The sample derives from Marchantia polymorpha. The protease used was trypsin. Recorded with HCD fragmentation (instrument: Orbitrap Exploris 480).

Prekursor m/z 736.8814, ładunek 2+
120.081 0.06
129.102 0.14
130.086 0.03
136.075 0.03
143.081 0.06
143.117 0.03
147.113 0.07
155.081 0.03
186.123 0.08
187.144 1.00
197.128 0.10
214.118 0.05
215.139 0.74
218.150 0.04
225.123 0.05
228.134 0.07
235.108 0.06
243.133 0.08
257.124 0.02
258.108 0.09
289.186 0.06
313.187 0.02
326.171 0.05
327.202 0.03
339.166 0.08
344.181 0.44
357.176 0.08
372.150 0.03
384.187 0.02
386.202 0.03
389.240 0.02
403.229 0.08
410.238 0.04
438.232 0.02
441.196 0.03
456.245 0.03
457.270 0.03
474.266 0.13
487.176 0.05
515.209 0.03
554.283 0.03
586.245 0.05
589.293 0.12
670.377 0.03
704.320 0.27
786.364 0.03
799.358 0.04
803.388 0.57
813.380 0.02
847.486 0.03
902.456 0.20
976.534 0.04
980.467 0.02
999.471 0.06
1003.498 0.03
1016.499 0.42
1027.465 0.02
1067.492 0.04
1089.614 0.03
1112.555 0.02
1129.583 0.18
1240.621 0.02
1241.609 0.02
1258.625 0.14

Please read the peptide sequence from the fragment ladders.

Given a precursor m/z of 736.8814 and a charge of 2+, the neutral mass equals 1471.748 Da.

Reading the y ions from the C-terminus, with water plus a proton (19.018) as the start:
y1 147.113: +128.095 = K
y2 218.150: +71.037 = A
y3 289.186: +71.036 = A
y4 403.229: +114.043 = N
y5 474.266: +71.037 = A
y6 589.293: +115.027 = D
y7 704.320: +115.027 = D
y8 803.388: +99.068 = V
y9 902.456: +99.068 = V
y10 1016.499: +114.043 = N
y11 1129.583: +113.084 = L/I
y12 1258.625: +129.042 = E
End of the y ladder to MH+: 214.13 = tentatively L/I + T, order unknown

b ladder (N-terminus first), start = proton (1.007):
b2 215.139: +214.132 = tentatively L/I + T, order unknown
b3 344.181: +129.042 = E
b4 457.270: +113.089 = L/I
b6 670.377: +213.107 = tentatively G + R, or N + V, order unknown

The steps fix [214.132]ELNVVDDANAAK, where a mass stands for residues that they leave open. Each L may be isoleucine.

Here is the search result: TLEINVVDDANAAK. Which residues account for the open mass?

- TL: calculated 214.132, observed 214.132
The whole peptide comes to 1471.752 Da, against 1471.748 measured.

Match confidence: 0.99
Fragment annotation: y1-H2O 129.102, y1-NH3 130.086, int. AA 143.081, y1 147.113, int. NV-CO 186.123, a2 187.144, b2-H2O 197.128, int. NV 214.118, b2 215.139, y2 218.150, int. LE-H2O 225.123, int. IN 228.134, int. LE 243.133, int. ANA 257.124, y3 289.186, int. NVV 313.187, b3-H2O 326.171, int. INV 327.202, int. EIN-H2O 339.166, b3 344.181, int. EIN 357.176, int. DANA 372.150, y4-NH3 386.202, y4 403.229, int. EINV 456.245, b4 457.270, y5 474.266, b5-NH3 554.283, y6 589.293, b6 670.377, y7 704.320, y8-NH3 786.364, y8 803.388, y9 902.456, y10-NH3 999.471, y10 1016.499, y11-NH3 1112.555, y11 1129.583, y12-H2O 1240.621, y12-NH3 1241.609, y12 1258.625